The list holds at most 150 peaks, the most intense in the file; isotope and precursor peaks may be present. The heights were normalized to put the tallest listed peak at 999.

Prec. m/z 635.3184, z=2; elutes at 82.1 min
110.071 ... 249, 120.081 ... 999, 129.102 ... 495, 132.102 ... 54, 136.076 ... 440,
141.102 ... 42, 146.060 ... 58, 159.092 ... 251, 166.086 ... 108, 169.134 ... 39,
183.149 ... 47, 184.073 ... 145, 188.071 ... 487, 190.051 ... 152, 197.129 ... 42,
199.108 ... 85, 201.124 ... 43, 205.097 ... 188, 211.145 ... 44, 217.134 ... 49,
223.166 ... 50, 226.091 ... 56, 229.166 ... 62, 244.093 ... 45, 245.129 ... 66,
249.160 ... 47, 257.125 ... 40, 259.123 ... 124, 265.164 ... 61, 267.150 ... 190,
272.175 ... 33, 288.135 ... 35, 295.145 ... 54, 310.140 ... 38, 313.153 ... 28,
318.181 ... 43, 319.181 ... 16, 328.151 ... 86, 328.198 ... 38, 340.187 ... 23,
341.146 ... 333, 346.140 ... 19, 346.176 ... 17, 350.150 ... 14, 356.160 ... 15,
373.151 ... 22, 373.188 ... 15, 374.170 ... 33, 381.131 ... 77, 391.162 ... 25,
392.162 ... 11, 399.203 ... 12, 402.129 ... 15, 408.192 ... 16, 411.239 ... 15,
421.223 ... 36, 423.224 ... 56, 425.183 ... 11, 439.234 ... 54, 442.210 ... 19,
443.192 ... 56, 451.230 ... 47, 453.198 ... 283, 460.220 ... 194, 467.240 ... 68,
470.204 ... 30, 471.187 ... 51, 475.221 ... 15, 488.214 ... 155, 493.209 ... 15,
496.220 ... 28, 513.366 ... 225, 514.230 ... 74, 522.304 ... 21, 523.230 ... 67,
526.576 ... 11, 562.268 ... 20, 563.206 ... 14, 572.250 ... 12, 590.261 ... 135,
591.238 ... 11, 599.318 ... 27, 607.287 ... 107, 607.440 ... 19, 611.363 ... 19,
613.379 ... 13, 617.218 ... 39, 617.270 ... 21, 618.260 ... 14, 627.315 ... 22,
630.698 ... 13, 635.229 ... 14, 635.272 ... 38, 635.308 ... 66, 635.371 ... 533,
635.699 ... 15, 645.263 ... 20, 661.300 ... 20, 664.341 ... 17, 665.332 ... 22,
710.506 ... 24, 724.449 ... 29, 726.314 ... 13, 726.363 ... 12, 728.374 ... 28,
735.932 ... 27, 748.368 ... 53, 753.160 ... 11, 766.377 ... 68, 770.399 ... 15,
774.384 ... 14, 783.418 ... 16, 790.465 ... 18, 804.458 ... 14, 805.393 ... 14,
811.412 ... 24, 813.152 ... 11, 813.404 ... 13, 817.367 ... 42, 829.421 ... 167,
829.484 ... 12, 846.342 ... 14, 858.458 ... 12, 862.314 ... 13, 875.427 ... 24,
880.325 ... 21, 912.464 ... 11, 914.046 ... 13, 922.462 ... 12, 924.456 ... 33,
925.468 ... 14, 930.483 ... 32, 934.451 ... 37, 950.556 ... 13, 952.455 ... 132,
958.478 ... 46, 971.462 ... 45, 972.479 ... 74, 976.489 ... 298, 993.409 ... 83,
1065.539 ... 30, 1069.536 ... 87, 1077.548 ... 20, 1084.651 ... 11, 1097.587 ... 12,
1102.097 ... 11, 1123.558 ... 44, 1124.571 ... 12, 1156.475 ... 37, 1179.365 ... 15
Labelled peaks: 205.097: y1, 318.181: y2, 439.234: b3, 665.332: b5, 766.377: b6, 952.455: b7, 1065.539: b8, 421.223: b3-H2O, 748.368: b6-H2O, 934.451: b7-H2O, 411.239: a3, 924.456: a7, 310.140: int(PET-H2O), 328.151: int(PET), 356.160: int(FPE-H2O), 374.170: int(FPE), 408.192: int(YFP), 475.221: int(FPET), 514.230: int(PETW), 627.315: int(PETWI), 120.081: immonium F, 136.076: immonium Y, 159.092: immonium W, 319.181: y2+i
Leading candidate: KYFPETWIW 0.99
PTMs: none
Elemental formula: C66H84N12O14
Monoisotopic mass: 1268.6230 Da
Precursor error: -0.6 ppm
Explained intensity: 26%
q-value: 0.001
Order not shown by the fragments: K1-F3, P4-E5

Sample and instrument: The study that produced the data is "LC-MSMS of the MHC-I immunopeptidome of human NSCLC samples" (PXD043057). The origin of the sample is Homo sapiens. These are peptides measured without any protease digest. The experiment used orbitrap as its mass spectrometer.